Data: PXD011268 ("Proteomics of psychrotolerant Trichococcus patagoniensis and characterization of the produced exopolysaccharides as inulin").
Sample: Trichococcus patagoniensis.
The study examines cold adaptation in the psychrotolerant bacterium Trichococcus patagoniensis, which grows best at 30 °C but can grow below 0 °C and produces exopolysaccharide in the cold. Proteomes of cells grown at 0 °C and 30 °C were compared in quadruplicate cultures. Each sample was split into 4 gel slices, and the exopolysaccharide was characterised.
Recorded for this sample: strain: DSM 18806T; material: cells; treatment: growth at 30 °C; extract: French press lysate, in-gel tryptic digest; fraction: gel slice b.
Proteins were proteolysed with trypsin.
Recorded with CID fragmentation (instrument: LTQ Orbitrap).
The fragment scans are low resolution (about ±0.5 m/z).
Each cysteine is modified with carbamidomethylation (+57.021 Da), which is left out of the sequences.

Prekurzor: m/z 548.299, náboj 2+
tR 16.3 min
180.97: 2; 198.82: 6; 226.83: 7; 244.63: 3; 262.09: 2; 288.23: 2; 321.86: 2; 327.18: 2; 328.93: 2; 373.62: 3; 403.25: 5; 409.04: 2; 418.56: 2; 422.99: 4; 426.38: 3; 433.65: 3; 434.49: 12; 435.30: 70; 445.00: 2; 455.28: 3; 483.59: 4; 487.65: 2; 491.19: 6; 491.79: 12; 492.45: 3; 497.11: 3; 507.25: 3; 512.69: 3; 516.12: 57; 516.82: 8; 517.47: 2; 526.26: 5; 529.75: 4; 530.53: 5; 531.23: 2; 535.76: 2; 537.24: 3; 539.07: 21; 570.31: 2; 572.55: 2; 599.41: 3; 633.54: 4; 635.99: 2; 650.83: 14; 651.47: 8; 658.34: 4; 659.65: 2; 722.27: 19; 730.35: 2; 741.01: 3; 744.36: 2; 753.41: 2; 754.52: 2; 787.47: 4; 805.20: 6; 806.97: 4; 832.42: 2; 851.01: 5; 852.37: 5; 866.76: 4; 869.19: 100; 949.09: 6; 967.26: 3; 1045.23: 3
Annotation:
  409.04 y3
  650.83 y5
  722.27 y6
  869.19 y7
  435.30 y7^2
  491.79 y8^2
  226.83 b2
  445.00 b4
  949.09 b8
  198.82 a2
  539.07 precursor-H2O^2
Match: IIFANKM[Oxidation]DK
Confidence: very strong
Formula: C49H82N12O14S
Intensity explained: 52%
Backbone bonds with an ion: 6 of 8
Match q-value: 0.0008
Species: Trichococcus patagoniensis
Measured neutral mass: 1094.583 Da
Order not fixed by the main ion series: N5-K6, M7-D8